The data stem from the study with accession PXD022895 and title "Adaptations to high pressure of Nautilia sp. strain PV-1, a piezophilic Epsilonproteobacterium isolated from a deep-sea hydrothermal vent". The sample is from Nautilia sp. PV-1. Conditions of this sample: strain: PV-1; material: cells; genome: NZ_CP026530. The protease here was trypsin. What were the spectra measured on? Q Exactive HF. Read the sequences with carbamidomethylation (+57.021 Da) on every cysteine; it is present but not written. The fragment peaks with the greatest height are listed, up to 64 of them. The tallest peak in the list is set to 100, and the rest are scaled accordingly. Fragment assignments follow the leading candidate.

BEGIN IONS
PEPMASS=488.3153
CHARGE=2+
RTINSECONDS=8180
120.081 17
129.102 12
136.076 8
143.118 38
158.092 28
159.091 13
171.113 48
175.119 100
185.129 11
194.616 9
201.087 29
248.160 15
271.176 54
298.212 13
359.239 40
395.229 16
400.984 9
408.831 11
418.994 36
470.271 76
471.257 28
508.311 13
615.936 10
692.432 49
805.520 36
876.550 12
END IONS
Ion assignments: 248.16 [y2], 395.23 [y3], 508.31 [y4], 692.43 [y6], 805.52 [y7], 876.55 [y8], 171.11 [b2], 129.10 [y1-H2O], 143.12 [a2], 298.21 [internal LAL], 120.08 [F immonium]
Sequence: VALALLFTK - 99%
Modifications: none; Molecular formula: C48H82N10O11; Calculated monoisotopic mass: 974.6165 Da; Mass error: -0.4 ppm; Share of listed intensity explained: 37%; Bonds covered: 6 of 8; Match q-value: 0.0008; Protein match: Abc transport system ATP-binding protein (NAMH_1005, B9L9U7); Measured neutral mass: 974.616 Da; Residues the ladder does not order: A4-L5, T8-K9